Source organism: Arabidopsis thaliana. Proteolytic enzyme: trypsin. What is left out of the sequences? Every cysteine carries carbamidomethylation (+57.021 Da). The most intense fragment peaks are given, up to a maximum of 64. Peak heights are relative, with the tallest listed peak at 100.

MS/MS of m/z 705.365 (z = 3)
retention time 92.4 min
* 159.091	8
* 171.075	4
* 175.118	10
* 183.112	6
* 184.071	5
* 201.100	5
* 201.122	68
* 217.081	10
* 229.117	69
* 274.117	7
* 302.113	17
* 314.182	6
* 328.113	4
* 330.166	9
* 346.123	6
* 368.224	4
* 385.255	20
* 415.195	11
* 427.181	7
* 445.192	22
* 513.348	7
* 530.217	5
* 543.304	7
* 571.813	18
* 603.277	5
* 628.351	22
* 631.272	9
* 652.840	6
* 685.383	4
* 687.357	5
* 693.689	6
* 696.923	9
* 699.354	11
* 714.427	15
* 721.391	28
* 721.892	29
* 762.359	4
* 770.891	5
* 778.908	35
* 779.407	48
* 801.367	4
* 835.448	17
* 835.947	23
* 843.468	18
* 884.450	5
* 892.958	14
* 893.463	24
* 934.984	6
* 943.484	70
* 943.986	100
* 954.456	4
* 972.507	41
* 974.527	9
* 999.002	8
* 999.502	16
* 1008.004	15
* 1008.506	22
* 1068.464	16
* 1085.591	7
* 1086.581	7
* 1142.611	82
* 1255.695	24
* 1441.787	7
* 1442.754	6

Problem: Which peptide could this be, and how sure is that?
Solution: VETDIDWLGIEESNKPIR
Confidence in the match: 0.99
Not ruled out: nothing close

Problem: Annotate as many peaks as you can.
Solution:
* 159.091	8 immonium W
* 171.075	4 n/a
* 175.118	10 y1
* 183.112	6 n/a
* 184.071	5 n/a
* 201.100	5 n/a
* 201.122	68 a2
* 217.081	10 internal TD
* 229.117	69 b2
* 274.117	7 internal DW-CO
* 302.113	17 internal DW
* 314.182	6 n/a
* 328.113	4 internal ETD-H2O
* 330.166	9 b3
* 346.123	6 internal ETD
* 368.224	4 y3-NH3
* 385.255	20 y3
* 415.195	11 internal IDW
* 427.181	7 b4-H2O
* 445.192	22 b4
* 513.348	7 y4
* 530.217	5 n/a
* 543.304	7 y9++
* 571.813	18 y10++
* 603.277	5 n/a
* 628.351	22 y11++
* 631.272	9 n/a
* 652.840	6 n/a
* 685.383	4 n/a
* 687.357	5 n/a
* 693.689	6 n/a
* 696.923	9 n/a
* 699.354	11 prec-H2O+++
* 714.427	15 y6
* 721.391	28 y12++
* 721.892	29 y12++ isotope
* 762.359	4 n/a
* 770.891	5 n/a
* 778.908	35 y13++
* 779.407	48 y13++ isotope
* 801.367	4 n/a
* 835.448	17 y14++
* 835.947	23 y14++ isotope
* 843.468	18 y7
* 884.450	5 y15-NH3++
* 892.958	14 y15++
* 893.463	24 y15++ isotope
* 934.984	6 n/a
* 943.484	70 y16++
* 943.986	100 y16++ isotope
* 954.456	4 b8-H2O
* 972.507	41 y8
* 974.527	9 n/a
* 999.002	8 y17-H2O++
* 999.502	16 y17-NH3++
* 1008.004	15 y17++
* 1008.506	22 y17++ isotope
* 1068.464	16 n/a
* 1085.591	7 y9
* 1086.581	7 n/a
* 1142.611	82 y10
* 1255.695	24 y11
* 1441.787	7 y12
* 1442.754	6 n/a

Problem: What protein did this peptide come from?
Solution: Protein PAL OF QUIRKY (POQ, Q9LF06), residues 158 to 175 (not unique: other genes encoding it, 1).

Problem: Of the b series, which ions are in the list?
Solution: b2, b3 and b4.